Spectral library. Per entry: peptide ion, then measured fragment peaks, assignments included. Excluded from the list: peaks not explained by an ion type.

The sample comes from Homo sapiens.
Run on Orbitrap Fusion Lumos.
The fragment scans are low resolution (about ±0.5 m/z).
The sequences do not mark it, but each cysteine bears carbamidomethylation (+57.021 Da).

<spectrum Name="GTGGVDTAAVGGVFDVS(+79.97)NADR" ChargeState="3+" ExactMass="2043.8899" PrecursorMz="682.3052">
<moz>120.11 159.03 175.15 361.20 371.30 475.28 544.28 588.20 642.29 643.38 644.39 712.41 758.35 759.40 811.43 829.46 856.43 905.46 906.41 1003.42 1004.36</moz>
<h>1.00 0.26 0.36 0.22 0.22 0.25 0.45 0.21 0.41 0.65 0.22 0.35 0.67 0.35 0.22 0.23 0.29 0.74 0.39 0.30 0.22</h>
<label>"Imm-F" "b(2)" "y(1)" "y(3)" "y(6)++" "y(4)" "y(5)-H3PO4" "b(7)" "y(5)" "y(6)-H3PO4" "y(6)-H3PO4 M+1" "b(9)-H2O" "y(7)-H3PO4" "y(7)-H3PO4 M+1" "b(10)-H2O" "b(10) or b(19)-H3PO4++" "y(7)" "y(8)-H3PO4" "y(8)-H3PO4 M+1" "y(8)" "y(8) M+1"</label>
</spectrum>
Match confidence: firm